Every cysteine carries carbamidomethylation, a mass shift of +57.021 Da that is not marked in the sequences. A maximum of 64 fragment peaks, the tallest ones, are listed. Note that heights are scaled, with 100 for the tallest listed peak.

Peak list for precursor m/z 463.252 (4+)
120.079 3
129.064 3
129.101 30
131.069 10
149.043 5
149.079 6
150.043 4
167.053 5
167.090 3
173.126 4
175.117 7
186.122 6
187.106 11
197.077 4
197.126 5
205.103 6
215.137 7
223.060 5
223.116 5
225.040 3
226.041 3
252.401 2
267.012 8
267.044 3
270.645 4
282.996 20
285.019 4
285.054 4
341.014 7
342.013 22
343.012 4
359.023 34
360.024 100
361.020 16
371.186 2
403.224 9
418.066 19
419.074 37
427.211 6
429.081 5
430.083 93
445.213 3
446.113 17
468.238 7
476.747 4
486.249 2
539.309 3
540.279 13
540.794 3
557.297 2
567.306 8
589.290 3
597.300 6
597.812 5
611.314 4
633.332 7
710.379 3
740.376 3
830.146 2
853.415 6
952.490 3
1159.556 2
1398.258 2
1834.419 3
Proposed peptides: {"ELKDVAGGKVNQAHLDR": 0.99}
Intensity explained: 16% | Backbone bonds with an ion: 11 of 16 | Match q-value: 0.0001 | Measured neutral mass: 1848.979 Da | Residues the ladder does not order: E1-K3, N11-Q12, L15-D16
Peak labels: [(175.117, "y1"), (403.224, "y3"), (540.279, "y4"), (270.645, "y4 2+"), (611.314, "y5"), (853.415, "y7"), (427.211, "y7 2+"), (952.490, "y8"), (476.747, "y8 2+"), (540.794, "y9 2+"), (597.812, "y11 2+"), (633.332, "y12 2+"), (740.376, "y14 2+"), (486.249, "b4"), (468.238, "b4-H2O"), (567.306, "b5-H2O"), (215.137, "a2")]

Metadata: This one is from Arabidopsis thaliana. Peptides were generated by digestion with trypsin. The spectra come from Orbitrap Exploris 480, and fragmentation was by HCD.